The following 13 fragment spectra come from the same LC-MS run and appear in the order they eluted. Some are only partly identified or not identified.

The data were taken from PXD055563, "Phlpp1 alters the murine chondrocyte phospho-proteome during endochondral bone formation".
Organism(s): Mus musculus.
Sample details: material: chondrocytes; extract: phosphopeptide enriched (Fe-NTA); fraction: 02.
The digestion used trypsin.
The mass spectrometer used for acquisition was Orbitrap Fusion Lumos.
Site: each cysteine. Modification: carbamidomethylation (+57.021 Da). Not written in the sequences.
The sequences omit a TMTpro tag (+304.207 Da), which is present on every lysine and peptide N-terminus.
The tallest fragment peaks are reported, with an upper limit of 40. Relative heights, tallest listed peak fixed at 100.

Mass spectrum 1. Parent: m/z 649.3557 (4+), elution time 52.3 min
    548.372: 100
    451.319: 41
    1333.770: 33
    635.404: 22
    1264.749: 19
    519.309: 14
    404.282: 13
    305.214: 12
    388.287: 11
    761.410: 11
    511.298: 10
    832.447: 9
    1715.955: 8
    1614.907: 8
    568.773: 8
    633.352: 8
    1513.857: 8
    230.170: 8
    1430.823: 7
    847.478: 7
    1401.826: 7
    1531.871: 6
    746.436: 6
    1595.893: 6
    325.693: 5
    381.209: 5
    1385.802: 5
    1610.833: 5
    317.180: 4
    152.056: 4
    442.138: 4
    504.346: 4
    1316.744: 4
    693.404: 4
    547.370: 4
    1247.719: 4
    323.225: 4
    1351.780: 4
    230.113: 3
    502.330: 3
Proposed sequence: VDNQAKS[Phospho]PTTTQSPK (confidence 65%); VDNQAKSPT[Phospho]TTQSPK (confidence 25%); VDNQAKSPTT[Phospho]TQSPK (confidence 5%)
Same sequence; the site is what is uncertain.
Peak annotations for the leading candidate:
ion	m/z
int TQ	230.113
whole tag	305.214
b1	404.282
y1	451.319
int AK	504.346
b2	519.309
y2	548.372
b3	633.352
y3	635.404
y4-NH3	746.436
b4	761.410
b5	832.447
y5-NH3	847.478
b6-NH3	1247.719
b6	1264.749
b7-H3PO4	1333.770
b8-H3PO4	1430.823
b9-H3PO4	1531.871

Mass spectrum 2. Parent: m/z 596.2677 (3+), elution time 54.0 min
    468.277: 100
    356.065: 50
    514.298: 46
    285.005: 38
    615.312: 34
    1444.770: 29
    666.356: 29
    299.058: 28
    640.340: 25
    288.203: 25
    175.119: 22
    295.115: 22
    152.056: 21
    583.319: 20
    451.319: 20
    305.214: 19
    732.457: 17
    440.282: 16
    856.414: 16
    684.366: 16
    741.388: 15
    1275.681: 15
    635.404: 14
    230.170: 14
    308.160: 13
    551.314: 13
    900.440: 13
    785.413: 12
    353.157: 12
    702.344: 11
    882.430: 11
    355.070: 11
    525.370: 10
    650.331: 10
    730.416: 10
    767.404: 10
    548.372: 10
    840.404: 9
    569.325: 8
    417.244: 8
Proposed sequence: YM[Oxidation]SSDTTS[Phospho]PELR (confidence 98%)
Modifications: oxidation on M2 and phosphorylation on S8
Peak annotations:
ion	m/z
y1	175.119
y2	288.203
whole tag	305.214
y3	417.244
a1	440.282
b1	468.277
y4	514.298
b2-CH4SO	551.314
y5-H3PO4	583.319
b2	615.312
y6-H3PO4	684.366
b3	702.344
y7-H3PO4	785.413
b5-CH4SO	840.404
y8-H3PO4	900.440

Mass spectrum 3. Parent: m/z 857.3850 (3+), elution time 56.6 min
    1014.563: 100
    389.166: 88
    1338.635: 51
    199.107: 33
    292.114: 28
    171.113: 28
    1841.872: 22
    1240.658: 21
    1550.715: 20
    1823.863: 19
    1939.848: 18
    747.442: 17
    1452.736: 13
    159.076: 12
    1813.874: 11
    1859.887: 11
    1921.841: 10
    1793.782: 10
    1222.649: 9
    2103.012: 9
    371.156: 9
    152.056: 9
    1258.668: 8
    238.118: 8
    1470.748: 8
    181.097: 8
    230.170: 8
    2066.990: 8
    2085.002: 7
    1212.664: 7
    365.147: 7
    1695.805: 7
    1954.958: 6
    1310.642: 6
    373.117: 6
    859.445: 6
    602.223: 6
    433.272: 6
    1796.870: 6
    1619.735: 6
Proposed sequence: QSARPST[Phospho]PEPDCTQLEPTGD (confidence 60%); QSARPS[Phospho]TPEPDCTQLEPTGD (confidence 25%)
Same sequence; the site is what is uncertain.
Peak annotations for the leading candidate:
ion	m/z
int SA	159.076
int PT-CO	171.113
int PT-H2O	181.097
int PT	199.107
y3	292.114
y4-H2O	371.156
int PDC	373.117
y4	389.166
b1	433.272
int PDCTQ	602.223
b4	747.442
b7-H3PO4	1014.563
b9-H3PO4	1240.658
a9	1310.642
b9	1338.635
b11-H3PO4	1452.736
b11	1550.715
b13-H2O	1793.782
b14-H3PO4	1841.872
b14-H2O	1921.841
b14	1939.848
b15-H3PO4	1954.958

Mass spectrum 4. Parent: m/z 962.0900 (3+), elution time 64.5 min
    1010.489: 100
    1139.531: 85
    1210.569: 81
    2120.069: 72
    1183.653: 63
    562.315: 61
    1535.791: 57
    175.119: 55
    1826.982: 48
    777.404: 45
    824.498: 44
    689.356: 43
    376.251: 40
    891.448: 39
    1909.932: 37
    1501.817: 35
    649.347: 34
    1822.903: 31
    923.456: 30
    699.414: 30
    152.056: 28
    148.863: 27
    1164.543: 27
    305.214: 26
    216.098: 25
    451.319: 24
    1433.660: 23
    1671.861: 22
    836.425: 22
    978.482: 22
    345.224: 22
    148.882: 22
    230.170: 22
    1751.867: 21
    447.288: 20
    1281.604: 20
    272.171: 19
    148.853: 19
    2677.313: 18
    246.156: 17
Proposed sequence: AADSQNSGEGNTS[Phospho]AAESSFSQEVAR (confidence 70%); AADSQNSGEGNT[Phospho]SAAESSFSQEVAR (confidence 30%)
Same sequence; the site is what is uncertain.
Peak annotations for the leading candidate:
ion	m/z
y1	175.119
int SQ	216.098
y2	246.156
whole tag	305.214
y3	345.224
b1	376.251
b2	447.288
b3	562.315
b4	649.347
y6	689.356
b5	777.404
y7	836.425
b6	891.448
y8	923.456
b7	978.482
y9	1010.489
y10	1139.531
b9	1164.543
y11	1210.569
y12	1281.604

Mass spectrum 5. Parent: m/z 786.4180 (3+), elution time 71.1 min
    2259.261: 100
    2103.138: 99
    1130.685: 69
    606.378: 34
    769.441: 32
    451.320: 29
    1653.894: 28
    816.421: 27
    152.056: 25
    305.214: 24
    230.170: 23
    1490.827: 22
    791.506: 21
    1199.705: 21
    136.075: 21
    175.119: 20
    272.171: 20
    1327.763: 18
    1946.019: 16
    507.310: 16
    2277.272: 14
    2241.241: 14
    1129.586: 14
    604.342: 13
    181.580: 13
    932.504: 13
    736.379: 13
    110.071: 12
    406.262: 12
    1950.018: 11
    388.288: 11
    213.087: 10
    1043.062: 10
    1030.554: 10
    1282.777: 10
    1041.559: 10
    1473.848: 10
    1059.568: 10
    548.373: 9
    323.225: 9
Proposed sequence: TTVYYQS[Phospho]PLESKPR (confidence 99%)
Modifications: phosphorylation on S7
Peak annotations:
ion	m/z
imm(Y)	136.075
y1	175.119
y2	272.171
whole tag	305.214
b1	406.262
b2	507.310
b3	606.378
b4	769.441
y4	791.506
b5	932.504
b7-H3PO4	1129.586
y7	1130.685
y8-H3PO4	1199.705
y9-H3PO4	1327.763
y10-H3PO4	1490.827
y11-H3PO4	1653.894

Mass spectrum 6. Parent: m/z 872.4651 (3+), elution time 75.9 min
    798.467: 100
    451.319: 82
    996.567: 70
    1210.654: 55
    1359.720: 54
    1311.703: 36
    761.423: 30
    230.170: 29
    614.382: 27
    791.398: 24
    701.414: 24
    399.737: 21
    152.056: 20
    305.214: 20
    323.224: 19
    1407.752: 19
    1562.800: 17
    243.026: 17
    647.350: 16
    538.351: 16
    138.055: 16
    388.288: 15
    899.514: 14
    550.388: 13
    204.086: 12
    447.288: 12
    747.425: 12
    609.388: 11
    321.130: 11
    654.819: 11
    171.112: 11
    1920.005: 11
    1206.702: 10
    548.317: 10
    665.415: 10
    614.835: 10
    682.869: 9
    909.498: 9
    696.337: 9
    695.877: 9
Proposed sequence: SKS[Phospho]SDDTPLPTPSYK (confidence 50%); S[Phospho]KSSDDTPLPTPSYK (confidence 45%)
Same sequence; the site is what is uncertain.
Peak annotations for the leading candidate:
ion	m/z
whole tag	305.214
y4(2+)	399.737
b3-H3PO4(2+)	447.288
y1	451.319
b5-H3PO4(2+)	548.317
y2	614.382
b6(2+)	654.819
b7-H2O(2+)	696.337
y3	701.414
b9-H3PO4(2+)	761.423
y4	798.467
y5	899.514
y6	996.567
y8	1206.702
b6-H3PO4	1210.654
b7-H3PO4	1311.703

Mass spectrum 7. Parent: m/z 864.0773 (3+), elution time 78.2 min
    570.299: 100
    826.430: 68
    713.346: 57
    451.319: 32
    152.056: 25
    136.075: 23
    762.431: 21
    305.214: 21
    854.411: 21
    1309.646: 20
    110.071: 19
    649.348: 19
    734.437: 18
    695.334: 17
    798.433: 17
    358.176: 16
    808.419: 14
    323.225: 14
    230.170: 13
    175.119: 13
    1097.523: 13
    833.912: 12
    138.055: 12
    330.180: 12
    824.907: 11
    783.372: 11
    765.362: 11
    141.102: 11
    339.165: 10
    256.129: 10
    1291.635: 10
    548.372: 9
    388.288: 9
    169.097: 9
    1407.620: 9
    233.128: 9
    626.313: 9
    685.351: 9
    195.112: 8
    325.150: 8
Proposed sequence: SM[Oxidation]SSIPPYPASSLAGSS[Phospho]PPGSGR (confidence 70%); SM[Oxidation]SSIPPYPASSLAGS[Phospho]SPPGSGR (confidence 20%)
Same sequence; the site is what is uncertain.
Peak annotations for the leading candidate:
ion	m/z
imm(Y)	136.075
int PA-CO	141.102
int PA	169.097
y1	175.119
int PP	195.112
int PAS	256.129
whole tag	305.214
int PPGS	339.165
int PPY	358.176
y6	570.299
b3	626.313
b4-CH4SO	649.348
a4	685.351
b4-H2O	695.334
b4	713.346
b5-CH4SO	762.431
y9-H3PO4	783.372
a5	798.433
b5-H2O	808.419
b5	826.430
y18-H3PO4(2+)	833.912
y10-H3PO4	854.411
y15-H3PO4	1309.646
y15	1407.620

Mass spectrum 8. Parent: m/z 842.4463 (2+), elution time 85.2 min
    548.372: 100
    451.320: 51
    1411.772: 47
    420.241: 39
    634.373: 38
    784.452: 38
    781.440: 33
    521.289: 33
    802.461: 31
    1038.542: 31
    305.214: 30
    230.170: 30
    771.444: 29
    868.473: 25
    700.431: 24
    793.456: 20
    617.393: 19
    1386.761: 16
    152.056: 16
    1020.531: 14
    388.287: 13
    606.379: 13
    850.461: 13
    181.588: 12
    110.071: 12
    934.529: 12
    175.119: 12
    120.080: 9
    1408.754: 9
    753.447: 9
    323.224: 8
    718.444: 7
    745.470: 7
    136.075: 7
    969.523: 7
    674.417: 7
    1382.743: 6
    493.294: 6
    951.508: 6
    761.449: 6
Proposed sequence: DTIFSTS[Phospho]PK (confidence 99%)
Modifications: phosphorylation on S7
Peak annotations:
ion	m/z
imm(F)	120.080
whole tag	305.214
b1	420.241
y1	451.320
a2	493.294
b2	521.289
y2	548.372
a3	606.379
y3-H3PO4	617.393
b3	634.373
y4-H3PO4	718.444
a4	753.447
b4	781.440
precursor-H3PO4(2+)	793.456
b5-H2O	850.461
b5	868.473
b6-H2O	951.508
b6	969.523
b7-H3PO4	1038.542

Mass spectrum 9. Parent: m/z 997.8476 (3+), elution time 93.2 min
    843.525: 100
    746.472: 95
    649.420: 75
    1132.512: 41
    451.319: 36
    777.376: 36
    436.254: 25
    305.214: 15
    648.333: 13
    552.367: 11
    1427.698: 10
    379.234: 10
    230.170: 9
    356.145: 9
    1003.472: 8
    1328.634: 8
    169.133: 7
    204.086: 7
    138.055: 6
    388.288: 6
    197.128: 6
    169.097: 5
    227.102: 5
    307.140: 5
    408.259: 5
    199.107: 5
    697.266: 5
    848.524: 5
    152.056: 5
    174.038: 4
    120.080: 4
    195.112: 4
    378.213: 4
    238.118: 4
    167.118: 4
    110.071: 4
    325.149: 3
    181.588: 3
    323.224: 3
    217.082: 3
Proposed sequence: MPDEPEEPVVTVSS[Phospho]PAVPPPTK (confidence 75%); MPDEPEEPVVTVS[Phospho]SPAVPPPTK (confidence 20%); MPDEPEEPVVT[Phospho]VSSPAVPPPTK (confidence 5%)
Same sequence; the site is what is uncertain.
Peak annotations for the leading candidate:
ion	m/z
int PP-CO	167.118
int PA	169.097
int PV-CO	169.133
int PP	195.112
int PV	197.128
int PT	199.107
int EP	227.102
whole tag	305.214
int EPE	356.145
a1	408.259
b1	436.254
y1	451.319
y2	552.367
b3	648.333
y3	649.420
int PDEPEE	697.266
y4	746.472
b4	777.376
y5	843.525
b6	1003.472
b7	1132.512
b9	1328.634
b10	1427.698

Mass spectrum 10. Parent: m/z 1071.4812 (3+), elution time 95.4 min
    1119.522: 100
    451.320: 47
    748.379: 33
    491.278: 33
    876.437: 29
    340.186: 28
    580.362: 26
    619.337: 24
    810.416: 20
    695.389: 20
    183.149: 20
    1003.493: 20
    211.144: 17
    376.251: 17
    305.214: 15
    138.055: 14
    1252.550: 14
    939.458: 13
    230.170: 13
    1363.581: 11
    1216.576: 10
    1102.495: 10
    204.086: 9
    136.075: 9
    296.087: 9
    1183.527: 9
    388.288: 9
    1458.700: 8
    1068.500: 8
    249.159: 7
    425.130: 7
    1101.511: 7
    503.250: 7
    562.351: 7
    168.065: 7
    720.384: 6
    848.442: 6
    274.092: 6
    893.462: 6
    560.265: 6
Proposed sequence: ADQEQQDPLEYLQS[Phospho]DEEDDEK (confidence 98%)
Modifications: phosphorylation on S14
Peak annotations:
ion	m/z
imm(Y)	136.075
int PL-CO	183.149
int PL	211.144
whole tag	305.214
int PLE	340.186
b1	376.251
y1	451.320
b2	491.278
int PLEY	503.250
y2-H2O	562.351
y2	580.362
b3	619.337
y3	695.389
a4	720.384
b4	748.379
y4	810.416
a5	848.442
b5	876.437
y5	939.458
y6	1068.500
b7-H2O	1101.511
b7-NH3	1102.495
b7	1119.522
y7	1183.527
b8	1216.576
y8-H3PO4	1252.550
b10	1458.700

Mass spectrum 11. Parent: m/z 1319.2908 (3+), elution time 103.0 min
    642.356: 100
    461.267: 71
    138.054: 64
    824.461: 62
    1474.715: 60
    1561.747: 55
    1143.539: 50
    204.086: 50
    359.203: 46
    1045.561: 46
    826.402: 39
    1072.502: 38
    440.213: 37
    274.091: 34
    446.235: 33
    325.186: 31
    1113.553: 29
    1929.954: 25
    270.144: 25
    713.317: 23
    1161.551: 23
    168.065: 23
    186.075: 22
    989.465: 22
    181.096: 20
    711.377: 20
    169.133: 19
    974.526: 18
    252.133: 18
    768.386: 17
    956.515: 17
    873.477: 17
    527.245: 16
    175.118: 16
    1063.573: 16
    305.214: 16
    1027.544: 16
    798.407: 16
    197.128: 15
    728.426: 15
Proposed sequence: SS[Phospho]PGLYTAPVQDSLQPTAVSPTYSSDIS[Phospho]PVSPSR (confidence 85%); S[Phospho]SPGLYTAPVQDSLQPTAVSPTYSSDIS[Phospho]PVSPSR (confidence 5%)
Same sequence; the site is what is uncertain.
Modifications: phosphorylation on S2 and phosphorylation on S28
Peak annotations for the leading candidate:
ion	m/z
int PV-CO	169.133
y1	175.118
int PV	197.128
int TAP-H2O	252.133
int TAP	270.144
whole tag	305.214
int PVQ	325.186
y3	359.203
int PVQD	440.213
y4	446.235
b2-H3PO4	461.267
int PVQDS	527.245
y6	642.356
y7-H3PO4	711.377
b4	713.317
b5-H3PO4	728.426
a5	798.407
y8-H3PO4	824.461
b5	826.402
b6	989.465
b8-H3PO4	1063.573
b7-H2O	1072.502
y11-H3PO4	1113.553
b8-H2O	1143.539
b8	1161.551
y14-H3PO4	1474.715
y15-H3PO4	1561.747
y19-H3PO4	1929.954

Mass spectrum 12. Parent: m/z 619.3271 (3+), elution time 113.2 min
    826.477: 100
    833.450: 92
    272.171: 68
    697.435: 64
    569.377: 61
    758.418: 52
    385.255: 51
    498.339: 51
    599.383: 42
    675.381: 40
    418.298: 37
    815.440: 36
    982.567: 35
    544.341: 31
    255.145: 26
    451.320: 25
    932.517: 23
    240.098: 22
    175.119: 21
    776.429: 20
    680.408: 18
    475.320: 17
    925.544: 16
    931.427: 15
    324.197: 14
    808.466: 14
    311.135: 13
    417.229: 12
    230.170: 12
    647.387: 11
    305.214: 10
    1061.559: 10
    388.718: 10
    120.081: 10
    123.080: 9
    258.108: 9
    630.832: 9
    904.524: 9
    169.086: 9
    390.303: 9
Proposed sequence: IGS[Phospho]MTGVEQALLPR (confidence 98%)
Modifications: phosphorylation on S3
Peak annotations:
ion	m/z
y1	175.119
int EQ-H2O	240.098
y2-NH3	255.145
int EQ	258.108
y2	272.171
whole tag	305.214
y3	385.255
a1	390.303
b1	418.298
b2	475.320
y4	498.339
b3-H3PO4	544.341
y5	569.377
b4-H3PO4	675.381
y6-NH3	680.408
y6	697.435
b5-H3PO4	776.429
y7-H2O	808.466
y7	826.477
b6-H3PO4	833.450
y8	925.544
b6	931.427
b7-H3PO4	932.517
y9	982.567
b8-H3PO4	1061.559

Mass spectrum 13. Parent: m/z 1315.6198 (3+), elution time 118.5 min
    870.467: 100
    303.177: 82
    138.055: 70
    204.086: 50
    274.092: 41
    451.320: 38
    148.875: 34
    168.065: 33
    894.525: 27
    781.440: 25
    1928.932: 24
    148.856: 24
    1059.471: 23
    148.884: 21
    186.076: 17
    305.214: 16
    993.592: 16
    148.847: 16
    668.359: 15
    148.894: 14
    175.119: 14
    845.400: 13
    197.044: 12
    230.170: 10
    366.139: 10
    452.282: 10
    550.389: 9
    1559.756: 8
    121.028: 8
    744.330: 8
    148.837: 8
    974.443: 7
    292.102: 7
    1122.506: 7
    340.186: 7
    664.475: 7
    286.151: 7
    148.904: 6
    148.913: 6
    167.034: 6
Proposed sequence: YFDDEFTAQSITIT[Phospho]PPDRYDSLDPLELDQR (confidence 20%); YFDDEFT[Phospho]AQSITITPPDRYDSLDPLELDQR (confidence 10%); YFDDEFTAQS[Phospho]ITITPPDRYDSLDPLELDQR (confidence 10%); YFDDEFTAQSITITPPDRYDS[Phospho]LDPLELDQR (confidence 10%)
Same sequence; the site is what is uncertain.
Peak annotations for the leading candidate:
ion	m/z
y1	175.119
y2-NH3	286.151
y2	303.177
whole tag	305.214
int PLE	340.186
int PPDRYD	744.330
b4	845.400
y7	870.467
b5	974.443
y16	1928.932